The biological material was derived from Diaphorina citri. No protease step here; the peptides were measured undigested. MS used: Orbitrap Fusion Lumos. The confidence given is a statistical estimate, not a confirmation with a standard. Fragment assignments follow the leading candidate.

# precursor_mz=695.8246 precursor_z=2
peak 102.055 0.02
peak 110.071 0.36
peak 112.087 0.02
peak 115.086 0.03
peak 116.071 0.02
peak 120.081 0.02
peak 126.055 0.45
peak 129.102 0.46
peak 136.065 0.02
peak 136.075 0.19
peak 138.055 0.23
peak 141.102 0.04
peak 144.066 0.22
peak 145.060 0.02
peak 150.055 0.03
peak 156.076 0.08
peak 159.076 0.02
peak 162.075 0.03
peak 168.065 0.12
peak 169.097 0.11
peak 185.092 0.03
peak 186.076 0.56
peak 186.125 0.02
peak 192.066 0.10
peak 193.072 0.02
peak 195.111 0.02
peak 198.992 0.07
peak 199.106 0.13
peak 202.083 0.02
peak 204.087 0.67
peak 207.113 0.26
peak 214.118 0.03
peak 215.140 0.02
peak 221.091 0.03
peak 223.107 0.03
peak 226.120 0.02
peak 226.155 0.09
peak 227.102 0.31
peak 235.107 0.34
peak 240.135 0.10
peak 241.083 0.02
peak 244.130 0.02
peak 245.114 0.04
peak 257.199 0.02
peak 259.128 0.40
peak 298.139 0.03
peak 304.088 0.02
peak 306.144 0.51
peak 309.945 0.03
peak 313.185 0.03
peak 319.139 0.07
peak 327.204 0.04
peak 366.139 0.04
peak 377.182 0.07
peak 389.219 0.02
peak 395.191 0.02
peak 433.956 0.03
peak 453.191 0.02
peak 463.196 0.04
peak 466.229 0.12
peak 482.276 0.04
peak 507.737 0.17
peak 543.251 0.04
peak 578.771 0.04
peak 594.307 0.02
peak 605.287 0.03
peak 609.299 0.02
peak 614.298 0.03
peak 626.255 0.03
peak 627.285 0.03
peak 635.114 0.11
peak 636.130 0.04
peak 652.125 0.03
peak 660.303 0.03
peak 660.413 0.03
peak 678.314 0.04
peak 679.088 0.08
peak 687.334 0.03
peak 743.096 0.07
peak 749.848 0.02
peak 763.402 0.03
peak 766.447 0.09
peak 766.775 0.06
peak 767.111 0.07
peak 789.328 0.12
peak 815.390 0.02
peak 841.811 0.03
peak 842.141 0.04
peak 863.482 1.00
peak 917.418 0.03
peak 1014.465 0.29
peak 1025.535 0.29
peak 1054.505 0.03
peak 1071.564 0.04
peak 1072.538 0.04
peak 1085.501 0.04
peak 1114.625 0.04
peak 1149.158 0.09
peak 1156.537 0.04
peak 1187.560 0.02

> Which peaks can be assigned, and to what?
319.139 y(2), 463.196 y(4), 626.255 y(5), 917.418 y(7), 1014.465 y(8), 507.737 y(8)++, 1085.501 y(9), 543.251 y(9)++, 1156.537 y(10), 578.771 y(10)++, 660.303 y(11)++, 235.107 b(2), 306.144 b(3), 377.182 b(4), 605.287 b(11)++, 1054.505 b(10)-H2O, 207.113 a(2), 240.135 int(AAP), 389.219 int(PKY), 609.299 int(PKYYG), 110.071 imm. H, 136.075 imm. Y

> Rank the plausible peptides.
AYAAPKYYGSHY - 99%

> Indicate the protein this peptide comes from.
Uncharacterized protein LOC103512796 (LOC103512796, A0A1S4EG08), residues 170 to 181; it is shared, with other genes numbering 2.

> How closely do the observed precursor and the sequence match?
Error in ppm: -0.5 (calculated m/z 695.8250).